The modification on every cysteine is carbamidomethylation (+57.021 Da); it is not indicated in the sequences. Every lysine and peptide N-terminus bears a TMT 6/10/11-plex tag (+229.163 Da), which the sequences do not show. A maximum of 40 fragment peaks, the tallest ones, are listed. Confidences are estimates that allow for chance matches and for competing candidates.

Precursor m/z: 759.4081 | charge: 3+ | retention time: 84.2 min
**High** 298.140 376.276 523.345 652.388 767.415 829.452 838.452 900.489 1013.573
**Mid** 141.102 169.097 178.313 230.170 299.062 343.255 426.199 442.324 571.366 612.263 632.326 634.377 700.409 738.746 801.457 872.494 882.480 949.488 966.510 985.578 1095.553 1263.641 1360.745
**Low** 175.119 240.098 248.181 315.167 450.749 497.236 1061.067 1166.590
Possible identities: {"LVEEEALPAEQADEFK": "99%"}
Modified residues: only the fixed ones
Elemental formula: C96[13C]8H164N20[15N]2O34
Share of listed intensity explained: 91%
Order not shown by the fragments: none
Ion assignments: 141.102 = internal-PA-CO, 169.097 = internal-PA, 230.170 = whole tag, 298.140 = internal-PAE, 343.255 = b1, 376.276 = y1, 426.199 = internal-PAEQ, 442.324 = b2, 497.236 = internal-PAEQA, 523.345 = y2, 571.366 = b3, 612.263 = internal-PAEQAD, 632.326 = y9++, 634.377 = y3-H2O, 652.388 = y3, 700.409 = b4, 767.415 = y4, 801.457 = a5, 829.452 = b5, 838.452 = y5, 872.494 = a6, 882.480 = b6-H2O, 900.489 = b6, 949.488 = y6-NH3, 966.510 = y6, 985.578 = a7, 1013.573 = b7, 1095.553 = y7, 1166.590 = y8, 1263.641 = y9

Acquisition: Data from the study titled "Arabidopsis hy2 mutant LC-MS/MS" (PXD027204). Derived from Arabidopsis thaliana. The sample: strain: Col-4; material: seedlings; genotype: wild type; medium: half-strength Murashige and Skoog, 1% sucrose, agar; fraction: 5. Enzyme: trypsin. Acquired on Orbitrap Fusion Lumos with HCD.